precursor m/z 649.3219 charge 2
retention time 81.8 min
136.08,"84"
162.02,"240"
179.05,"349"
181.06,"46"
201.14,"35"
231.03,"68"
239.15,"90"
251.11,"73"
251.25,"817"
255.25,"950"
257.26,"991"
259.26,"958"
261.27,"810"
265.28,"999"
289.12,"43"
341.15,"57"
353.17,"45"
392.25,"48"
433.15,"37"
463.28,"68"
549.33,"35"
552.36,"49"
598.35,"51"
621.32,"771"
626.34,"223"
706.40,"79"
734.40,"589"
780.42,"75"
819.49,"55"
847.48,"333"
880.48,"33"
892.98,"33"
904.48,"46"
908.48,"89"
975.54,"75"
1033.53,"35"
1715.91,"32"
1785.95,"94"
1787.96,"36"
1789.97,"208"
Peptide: (+304.21)-SGGDILQSGC(+57.02) (near certain, 99%)
Modified residues: a TMTpro tag on the N-terminus and carbamidomethylation on C10; Elemental formula: C46[13C]7H89N13[15N]2O20S; Monoisotopic mass: 1296.6305 Da; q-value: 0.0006; Order taken from the database: G2-D4, S8-G9
Peak assignments: [(179.05, "y1+"), (392.25, "b1+"), (621.32, "b4+"), (734.40, "b5+"), (847.48, "b6+"), (975.54, "b7+"), (433.15, "y4-H2O+"), (706.40, "a5+"), (819.49, "a6+")]

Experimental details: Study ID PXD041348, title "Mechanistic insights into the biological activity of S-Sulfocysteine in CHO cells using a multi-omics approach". Sample origin: Cricetulus griseus. Sample details: run type: fraction series; strain: CHO-K1 GS; material: cells; extract: tryptic peptides, high pH reversed-phase fraction; fraction: fraction 2. The sample was digested using trypsin. For these measurements the instrument was timsTOF Pro.